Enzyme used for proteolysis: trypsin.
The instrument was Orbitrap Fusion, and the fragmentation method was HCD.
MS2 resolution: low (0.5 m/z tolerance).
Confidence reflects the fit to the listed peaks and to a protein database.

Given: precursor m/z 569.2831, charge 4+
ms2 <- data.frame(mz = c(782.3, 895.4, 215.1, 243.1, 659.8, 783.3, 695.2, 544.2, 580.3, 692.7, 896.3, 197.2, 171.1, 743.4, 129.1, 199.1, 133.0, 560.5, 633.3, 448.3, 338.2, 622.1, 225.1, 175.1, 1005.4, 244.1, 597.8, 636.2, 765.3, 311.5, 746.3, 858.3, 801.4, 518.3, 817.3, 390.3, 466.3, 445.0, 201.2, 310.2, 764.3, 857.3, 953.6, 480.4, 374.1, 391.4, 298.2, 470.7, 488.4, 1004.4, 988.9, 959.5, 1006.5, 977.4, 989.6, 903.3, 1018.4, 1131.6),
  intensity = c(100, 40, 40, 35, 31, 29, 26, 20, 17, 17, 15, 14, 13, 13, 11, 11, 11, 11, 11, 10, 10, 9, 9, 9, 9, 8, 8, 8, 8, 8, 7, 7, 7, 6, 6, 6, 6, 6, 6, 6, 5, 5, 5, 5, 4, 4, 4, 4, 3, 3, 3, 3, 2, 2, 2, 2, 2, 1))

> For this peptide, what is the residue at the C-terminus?
R (arginine).

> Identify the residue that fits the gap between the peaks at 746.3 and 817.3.
With a residue mass of 71.0, alanine (A) matches the gap of 71.0.

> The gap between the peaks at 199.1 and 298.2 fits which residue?
They sit 99.1 apart, and that matches valine (V) (residue mass 99.1).

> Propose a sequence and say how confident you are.
TPVADSEADKETAAAALDKTNR (high, 99%)

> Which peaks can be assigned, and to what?
- 171.1: a2
- 175.1: y1
- 199.1: b2
- 243.1: b5²⁺
- 298.2: b3
- 390.3: y3
- 445.0: y8²⁺
- 466.3: b5-H2O
- 480.4: y9²⁺
- 518.3: y4
- 597.8: y17³⁺
- 633.3: y5
- 636.2: y18³⁺
- 659.8: y19³⁺
- 692.7: y20³⁺
- 695.2: y13²⁺
- 743.4: y14-H2O²⁺ or a8
- 746.3: y6
- 817.3: y7
- 953.6: y18²⁺
- 959.5: y9
- 988.9: y19²⁺
- 1131.6: y11

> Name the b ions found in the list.
b2, b3 and b5.

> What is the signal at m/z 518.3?
The ion y4 gives the peak at m/z 518.3; it corresponds to the last 4 residues (KTNR), charge 1+.

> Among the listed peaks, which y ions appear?
y1, y3, y4, y5, y6, y7, y8, y9, y11, y13, y17, y18, y19 and y20.